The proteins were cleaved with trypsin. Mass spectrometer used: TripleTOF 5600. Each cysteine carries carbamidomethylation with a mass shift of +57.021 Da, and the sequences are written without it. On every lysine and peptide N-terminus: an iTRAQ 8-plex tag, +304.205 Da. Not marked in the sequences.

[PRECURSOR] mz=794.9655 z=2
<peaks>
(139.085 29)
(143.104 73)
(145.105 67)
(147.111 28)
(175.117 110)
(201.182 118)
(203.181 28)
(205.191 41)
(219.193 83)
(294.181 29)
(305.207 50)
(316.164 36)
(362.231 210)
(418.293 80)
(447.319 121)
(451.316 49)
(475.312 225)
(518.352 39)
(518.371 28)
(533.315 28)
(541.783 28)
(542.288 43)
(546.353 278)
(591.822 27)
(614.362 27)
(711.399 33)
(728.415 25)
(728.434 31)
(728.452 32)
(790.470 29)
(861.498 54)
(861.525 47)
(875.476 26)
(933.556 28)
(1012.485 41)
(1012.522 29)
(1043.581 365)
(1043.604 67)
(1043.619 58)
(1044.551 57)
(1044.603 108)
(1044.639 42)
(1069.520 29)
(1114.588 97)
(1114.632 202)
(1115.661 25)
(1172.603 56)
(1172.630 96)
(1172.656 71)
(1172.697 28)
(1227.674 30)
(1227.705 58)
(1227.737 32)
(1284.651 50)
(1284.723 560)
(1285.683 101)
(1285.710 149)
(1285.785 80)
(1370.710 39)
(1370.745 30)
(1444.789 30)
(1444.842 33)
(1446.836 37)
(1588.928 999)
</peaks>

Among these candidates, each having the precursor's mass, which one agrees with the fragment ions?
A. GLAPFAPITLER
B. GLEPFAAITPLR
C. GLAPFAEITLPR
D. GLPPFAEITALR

GLAPFAPITLER, candidate A. Series b and y, matched ions: 13 for A, 6 for B, 11 for C and 6 for D.

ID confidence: 99%
Explained peaks: y1 (175.117), y6 (728.434), y9 (1043.581), y10 (1114.632), y11 (1227.705), y11²⁺ (614.362), b1 (362.231), b2 (475.312), b3 (546.353), b5 (790.470), b6 (861.525), b9 (1172.697), b10 (1285.785), y6-NH3 (711.399), a2 (447.319), a3 (518.352), prec (1588.928), int APF (316.164)